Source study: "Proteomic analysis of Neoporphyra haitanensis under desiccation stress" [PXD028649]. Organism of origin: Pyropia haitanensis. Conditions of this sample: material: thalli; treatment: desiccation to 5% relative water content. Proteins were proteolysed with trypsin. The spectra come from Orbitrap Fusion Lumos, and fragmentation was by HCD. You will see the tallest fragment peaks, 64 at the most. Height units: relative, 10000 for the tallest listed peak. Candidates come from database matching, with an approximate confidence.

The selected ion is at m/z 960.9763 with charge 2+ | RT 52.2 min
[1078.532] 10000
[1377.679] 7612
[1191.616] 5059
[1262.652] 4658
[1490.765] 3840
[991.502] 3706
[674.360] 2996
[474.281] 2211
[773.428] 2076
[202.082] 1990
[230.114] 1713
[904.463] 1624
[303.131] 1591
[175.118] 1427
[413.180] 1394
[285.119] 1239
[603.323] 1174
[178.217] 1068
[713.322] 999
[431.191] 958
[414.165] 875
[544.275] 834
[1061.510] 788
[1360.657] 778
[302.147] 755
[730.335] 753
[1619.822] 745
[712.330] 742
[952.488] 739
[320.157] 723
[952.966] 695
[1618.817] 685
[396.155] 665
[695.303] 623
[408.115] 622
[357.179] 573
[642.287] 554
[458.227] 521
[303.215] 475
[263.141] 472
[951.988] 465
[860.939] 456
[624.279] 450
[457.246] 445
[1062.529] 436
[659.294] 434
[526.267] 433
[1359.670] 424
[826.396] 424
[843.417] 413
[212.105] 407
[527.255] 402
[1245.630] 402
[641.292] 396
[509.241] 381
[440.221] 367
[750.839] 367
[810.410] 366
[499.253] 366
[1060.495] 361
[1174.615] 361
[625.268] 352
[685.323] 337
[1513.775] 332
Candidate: SNTQLDALSSMVAEGNKR (confidence 99%)
Theoretical neutral mass: 1919.9371 Da
Precursor mass error: +0.5 ppm
Specificity: one end was not made by the enzyme
Peak assignments:
- y1, 175.118
- y2, 303.215
- y4, 474.281
- y5, 603.323
- y6, 674.360
- y7, 773.428
- y8, 904.463
- y9, 991.502
- y10, 1078.532
- y11, 1191.616
- y12, 1262.652
- y13, 1377.679
- y14, 1490.765
- y15, 1618.817
- b2, 202.082
- b3, 303.131
- b4, 431.191
- b5, 544.275
- b6, 659.294
- b7, 730.335
- b8, 843.417
- y4-NH3, 457.246
- y10-NH3, 1061.510
- y12-NH3, 1245.630
- y13-H2O, 1359.670
- y13-NH3, 1360.657
- b3-H2O, 285.119
- b4-H2O, 413.180
- b4-NH3, 414.165
- b5-H2O, 526.267
- b5-NH3, 527.255
- b6-H2O, 641.292
- b7-H2O, 712.330
- b7-NH3, 713.322
- b8-NH3, 826.396
- prec-H2O++, 951.988
- TQ-H2O internal, 212.105
- TQ internal, 230.114
- QLD internal, 357.179
- TQLD internal, 458.227
- prec-H2O++ iso1, 952.488
- y15 iso1, 1619.822